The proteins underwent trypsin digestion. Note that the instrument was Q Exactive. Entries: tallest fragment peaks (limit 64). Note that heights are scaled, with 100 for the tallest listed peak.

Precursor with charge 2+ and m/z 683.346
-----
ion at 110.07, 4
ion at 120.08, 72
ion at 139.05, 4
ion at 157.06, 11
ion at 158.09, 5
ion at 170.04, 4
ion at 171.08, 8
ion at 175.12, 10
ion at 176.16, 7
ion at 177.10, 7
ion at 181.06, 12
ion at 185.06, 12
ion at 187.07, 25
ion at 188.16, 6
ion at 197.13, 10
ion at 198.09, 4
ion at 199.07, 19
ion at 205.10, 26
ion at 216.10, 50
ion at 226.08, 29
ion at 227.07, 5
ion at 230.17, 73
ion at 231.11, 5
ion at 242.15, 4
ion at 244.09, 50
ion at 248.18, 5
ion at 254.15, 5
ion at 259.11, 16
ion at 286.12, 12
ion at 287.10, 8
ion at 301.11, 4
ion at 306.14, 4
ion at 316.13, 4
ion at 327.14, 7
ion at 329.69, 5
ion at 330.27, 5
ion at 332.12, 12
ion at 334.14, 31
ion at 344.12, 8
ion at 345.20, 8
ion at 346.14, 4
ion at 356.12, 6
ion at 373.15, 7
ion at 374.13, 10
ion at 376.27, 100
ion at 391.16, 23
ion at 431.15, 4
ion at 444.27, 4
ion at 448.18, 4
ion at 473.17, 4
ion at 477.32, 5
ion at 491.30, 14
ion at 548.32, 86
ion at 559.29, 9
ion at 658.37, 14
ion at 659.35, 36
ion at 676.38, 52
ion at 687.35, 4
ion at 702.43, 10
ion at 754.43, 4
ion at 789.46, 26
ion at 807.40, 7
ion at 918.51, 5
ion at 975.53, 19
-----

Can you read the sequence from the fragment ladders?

The precursor m/z of 683.346 at charge 2+ translates to a neutral mass of 1364.677 Da.

The y ions, taken from the C-terminus, build up from water plus a proton (19.018):
y1 376.27: +357.25 = K(+229.16)
y2 491.30: +115.03 = D
y3 548.32: +57.02 = G
y4 676.38: +128.06 = Q
y5 789.46: +113.08 = L/I
y6 918.51: +129.05 = E
y7 975.53: +57.02 = G
The whole peptide (MH+) lies 390.15 above the last y ion, matching an unassigned stretch

b ladder, read from the N-terminal end, beginning with a proton (1.007):
b2 244.09: +243.08 = a gap (could be D + Q, or E + N, or G + W, in either order)
b3 391.16: +147.07 = F
b4 448.18: +57.02 = G

That gives [243.08 Da]FGELQGDK[TMT6plex]; these steps do not settle the rest. L stands for leucine or isoleucine, which have the same mass.

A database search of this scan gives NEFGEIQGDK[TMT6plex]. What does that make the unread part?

- NE: calculated 243.086, observed 243.08
Peptide mass: 1364.677 Da (calculated).

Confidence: firm, 99%
Ions assigned: y1 (376.27), y2 (491.30), y3 (548.32), y4 (676.38), y5 (789.46), y6 (918.51), y7 (975.53), b2 (244.09), b3 (391.16), b4 (448.18), y4-H2O (658.37), y4-NH3 (659.35), b2-H2O (226.08), b2-NH3 (227.07), b3-H2O (373.15), b3-NH3 (374.13), b4-NH3 (431.15), a2 (216.10), internal FG-CO (177.10), internal GE (187.07), internal FG (205.10), internal IQ (242.15), internal QGD (301.11), internal EFG-H2O (316.13), internal EFG (334.14), imm. F (120.08), cleaved tag (230.17)